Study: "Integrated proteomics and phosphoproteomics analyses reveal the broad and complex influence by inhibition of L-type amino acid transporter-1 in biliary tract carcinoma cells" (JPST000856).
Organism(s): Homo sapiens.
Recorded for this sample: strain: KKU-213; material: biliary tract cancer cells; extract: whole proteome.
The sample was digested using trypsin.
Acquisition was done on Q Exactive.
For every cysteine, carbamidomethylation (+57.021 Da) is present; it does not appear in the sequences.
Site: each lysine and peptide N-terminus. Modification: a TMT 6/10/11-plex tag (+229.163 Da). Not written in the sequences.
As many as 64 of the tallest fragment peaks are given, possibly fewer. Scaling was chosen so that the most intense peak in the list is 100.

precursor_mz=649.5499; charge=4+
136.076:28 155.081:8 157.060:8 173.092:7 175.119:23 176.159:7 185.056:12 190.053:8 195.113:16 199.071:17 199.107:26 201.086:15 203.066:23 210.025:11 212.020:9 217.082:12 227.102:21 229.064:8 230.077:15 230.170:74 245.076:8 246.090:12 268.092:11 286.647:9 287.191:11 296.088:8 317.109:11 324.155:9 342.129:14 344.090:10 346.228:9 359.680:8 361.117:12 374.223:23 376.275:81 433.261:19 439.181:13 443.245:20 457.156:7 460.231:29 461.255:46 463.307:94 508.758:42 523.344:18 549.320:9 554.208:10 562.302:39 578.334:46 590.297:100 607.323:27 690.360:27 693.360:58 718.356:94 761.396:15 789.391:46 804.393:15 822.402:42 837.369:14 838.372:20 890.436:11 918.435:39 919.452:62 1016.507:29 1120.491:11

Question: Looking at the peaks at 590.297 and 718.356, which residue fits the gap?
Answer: Spacing 128.059 -> glutamine (Q), residue mass 128.059.

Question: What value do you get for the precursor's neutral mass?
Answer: The value is 2594.170 Da, the product of (m/z − 1.00728) and 4.

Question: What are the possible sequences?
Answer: GSSEQAESDNMDVPPEDDSK
Certainty: confident

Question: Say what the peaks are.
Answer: 590.297 b4, 718.356 b5, 463.307 y2, 376.275 y1, 230.170 whole tag, 919.452 y6, 693.360 y4, 789.391 b6, 578.334 y3, 461.255 b3, 508.758 y7 2+, 822.402 y5, 562.302 a4, 918.435 b7, 1016.507 y7, 460.231 y6 2+, 690.360 a5, 199.107 int(PE-CO), 203.066 int(SD), 374.223 b2, 227.102 int(PE), 443.245 b3-H2O, 433.261 a3, 199.071 int(SE-H2O), 195.113 int(PP), 804.393 y5-H2O, 230.077 int(DN), 201.086 int(AE), 761.396 a6, 342.129 int(PED), 439.181 int(PPED), 361.117 int(DNM), 185.056 int(SD-H2O), 217.082 int(SE), 246.090 int(NM), 287.191 b1, 890.436 a7, 317.109 int(SDN), 1120.491 b9, 554.208 int(PPEDD), 346.228 a2, 324.155 int(PPE), 245.076 int(ED), 457.156 int(PEDD), 173.092 int(AE-CO)

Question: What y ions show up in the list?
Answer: y1, y2, y3, y4, y5, y6 and y7.